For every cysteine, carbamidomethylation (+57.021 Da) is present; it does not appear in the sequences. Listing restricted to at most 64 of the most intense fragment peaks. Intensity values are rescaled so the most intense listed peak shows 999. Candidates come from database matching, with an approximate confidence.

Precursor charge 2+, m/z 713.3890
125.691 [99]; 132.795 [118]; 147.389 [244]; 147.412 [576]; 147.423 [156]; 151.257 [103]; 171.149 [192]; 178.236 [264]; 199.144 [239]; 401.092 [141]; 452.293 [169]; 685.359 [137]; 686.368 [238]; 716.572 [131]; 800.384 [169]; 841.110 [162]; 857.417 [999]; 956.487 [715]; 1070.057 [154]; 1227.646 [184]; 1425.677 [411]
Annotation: [(685.359, "y7"), (800.384, "y8"), (857.417, "y9"), (956.487, "y10"), (1227.646, "y13"), (199.144, "b2"), (452.293, "b5-H2O"), (171.149, "a2")]
Peptide matches:
1. VVASLVGN[+0.9840]TATAGHK, 90%
PTMs: deamidation on N8
Formula: C61H104N18O21
Precursor error: +0.8 ppm
Intensity explained: 50%
Backbone bonds with an ion: 5 of 14
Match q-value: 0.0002
From protein: Protein argonaute-2-like (LOC113497680, A0A7E5VYF7)
Protein positions: 499-513
Organism: Trichoplusia ni
Measured neutral mass: 1424.763 Da
Order taken from the database: A3-L5, T9-K15

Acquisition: Organisms in this study: Spodoptera frugiperda and Trichoplusia ni. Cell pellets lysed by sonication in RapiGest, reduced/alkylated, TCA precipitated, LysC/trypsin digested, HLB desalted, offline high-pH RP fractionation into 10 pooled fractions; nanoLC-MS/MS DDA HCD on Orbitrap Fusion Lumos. The sample: strain: High Five; material: cells; extract: tryptic peptides, high pH reversed-phase prefractionated; method: MaxQuant Andromeda peak list, HCD FTMS. Digestion enzyme: trypsin. Multiply charged fragments may be listed at their singly charged m/z, since the data were charge-deconvoluted.